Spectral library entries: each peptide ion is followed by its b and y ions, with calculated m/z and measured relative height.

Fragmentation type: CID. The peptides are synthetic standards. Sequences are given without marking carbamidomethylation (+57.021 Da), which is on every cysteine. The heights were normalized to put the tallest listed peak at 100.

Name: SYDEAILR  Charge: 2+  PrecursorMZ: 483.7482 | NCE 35
(175.119 7) [y1]
(251.103 25) [b2]
(288.203 18) [y2]
(358.701 11) [y6²⁺]
(366.130 13) [b3]
(401.287 17) [y3]
(440.232 4) [y7²⁺]
(472.324 19) [y4]
(495.172 4) [b4]
(566.209 7) [b5]
(601.367 18) [y5]
(679.293 7) [b6]
(716.394 100) [y6]
(792.377 5) [b7]

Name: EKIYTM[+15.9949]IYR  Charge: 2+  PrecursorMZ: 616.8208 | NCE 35
(175.119 3) [y1]
(258.145 10) [b2]
(338.182 11) [y2]
(371.229 32) [b3]
(451.266 7) [y3]
(488.252 17) [y7²⁺]
(529.765 1) [b8²⁺]
(534.292 11) [b4]
(552.299 24) [y8²⁺]
(598.302 44) [y4]
(635.340 5) [b5]
(699.349 40) [y5]
(782.375 1) [b6]
(862.413 100) [y6]
(895.459 3) [b7]
(975.497 90) [y7]
(1058.523 3) [b8]

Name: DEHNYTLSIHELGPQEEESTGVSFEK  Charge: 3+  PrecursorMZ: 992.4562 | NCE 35
(333.676 2) [y6²⁺]
(380.648 2) [b6²⁺]
(382.136 15) [b3]
(427.716 3) [y8²⁺]
(437.190 5) [b7²⁺]
(492.238 3) [y9²⁺]
(496.179 14) [b4]
(510.256 32) [y4]
(537.249 1) [b9²⁺]
(605.778 13) [b10²⁺]
(609.324 2) [y5]
(621.280 4) [y11²⁺]
(659.242 27) [b5]
(666.346 20) [y6]
(670.299 57) [b11²⁺]
(685.310 7) [y12²⁺]
(726.841 57) [b12²⁺]
(733.836 38) [y13²⁺]
(755.352 62) [b13²⁺]
(760.290 17) [b6]
(762.347 19) [y14²⁺]
(767.393 12) [y7]
(803.878 8) [b14²⁺]
(818.889 9) [y15²⁺]
(854.425 43) [y8]
(867.908 14) [b15²⁺]
(873.374 38) [b7]
(883.410 12) [y16²⁺]
(932.429 25) [b16²⁺]
(951.939 88) [y17²⁺]
(960.406 48) [b8]
(983.468 100) [y9]
(1008.481 3) [y18²⁺]
(1051.997 23) [y19²⁺]
(1061.472 37) [b18²⁺]
(1073.490 18) [b9]
(1104.988 6) [b19²⁺]
(1108.540 23) [y20²⁺]
(1112.511 37) [y10]
(1155.511 17) [b20²⁺]
(1159.063 67) [y21²⁺]
(1184.022 7) [b21²⁺]
(1210.549 16) [b10]
(1233.556 31) [b22²⁺]
(1240.595 41) [y22²⁺]
(1241.553 32) [y11]
(1277.072 10) [b23²⁺]
(1297.616 60) [y23²⁺]
(1339.591 12) [b11]
(1350.607 6) [b24²⁺]
(1366.146 5) [y24²⁺]
(1369.612 5) [y12]
(1415.128 26) [b25²⁺]
(1430.667 3) [y25²⁺]
(1452.675 18) [b12]
(1466.665 53) [y13]
(1509.697 19) [b13]
(1523.686 81) [y14]
(1636.770 26) [y15]
(1765.813 10) [y16]
(1902.872 2) [y17]

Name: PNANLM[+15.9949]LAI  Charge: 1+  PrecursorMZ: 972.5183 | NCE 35
(283.140 3) [b3]
(397.183 17) [b4]
(463.258 3) [y4]
(510.267 36) [b5]
(576.343 25) [y5]
(657.302 13) [b6]
(690.385 4) [y6]
(761.423 9) [y7]
(770.387 50) [b7]
(841.424 100) [b8]
(875.466 2) [y8]

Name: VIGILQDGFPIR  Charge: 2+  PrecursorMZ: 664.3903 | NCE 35
(213.160 9) [b2]
(270.181 17) [b3]
(288.203 1) [y2]
(383.265 31) [b4]
(385.256 87) [y3]
(473.261 6) [y8²⁺]
(496.349 18) [b5]
(529.803 2) [y9²⁺]
(532.324 17) [y4]
(558.314 23) [y10²⁺]
(589.346 26) [y5]
(614.856 13) [y11²⁺]
(624.408 13) [b6]
(704.373 35) [y6]
(739.435 14) [b7]
(796.456 9) [b8]
(832.431 65) [y7]
(943.525 49) [b9]
(945.515 100) [y8]
(1040.578 1) [b10]
(1058.599 6) [y9]
(1115.621 56) [y10]
(1153.662 10) [b11]

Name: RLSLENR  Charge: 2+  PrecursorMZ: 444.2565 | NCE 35
(175.119 11) [y1]
(270.192 4) [b2]
(289.162 89) [y2]
(357.224 6) [b3]
(366.206 6) [y6²⁺]
(418.204 4) [y3]
(470.309 13) [b4]
(531.289 3) [y4]
(599.351 100) [b5]
(618.321 14) [y5]
(713.394 17) [b6]
(731.405 21) [y6]

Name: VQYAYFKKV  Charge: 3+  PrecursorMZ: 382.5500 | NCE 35
(228.134 15) [b2]
(342.708 2) [y5²⁺]
(374.276 1) [y3]
(459.758 100) [y7²⁺]
(514.782 36) [b8²⁺]
(521.345 2) [y4]
(523.787 46) [y8²⁺]
(684.408 2) [y5]

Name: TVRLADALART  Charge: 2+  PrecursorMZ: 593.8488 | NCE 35
(201.123 1) [b2]
(347.204 1) [y3]
(357.224 6) [b3]
(364.208 2) [b7²⁺]
(420.751 1) [b8²⁺]
(456.269 1) [b9²⁺]
(460.288 2) [y4]
(470.309 4) [b4]
(493.791 2) [y9²⁺]
(531.325 97) [y5]
(534.320 26) [b10²⁺]
(541.346 8) [b5]
(543.325 90) [y10²⁺]
(646.352 5) [y6]
(656.373 100) [b6]
(717.389 8) [y7]
(727.410 6) [b7]
(830.473 14) [y8]
(840.494 10) [b8]
(911.531 8) [b9]

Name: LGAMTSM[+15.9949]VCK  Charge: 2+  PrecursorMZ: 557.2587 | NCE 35
(171.113 10) [b2]
(242.150 23) [b3]
(307.143 15) [y2]
(371.167 4) [y6²⁺]
(373.190 15) [b4]
(406.212 11) [y3]
(436.687 5) [y7²⁺]
(472.206 37) [y8²⁺]
(474.238 10) [b5]
(500.717 9) [y9²⁺]
(640.279 54) [y5]
(708.305 5) [b7]
(741.327 100) [y6]
(807.374 10) [b8]
(872.367 41) [y7]
(943.405 19) [y8]
(967.405 20) [b9]
(1000.426 16) [y9]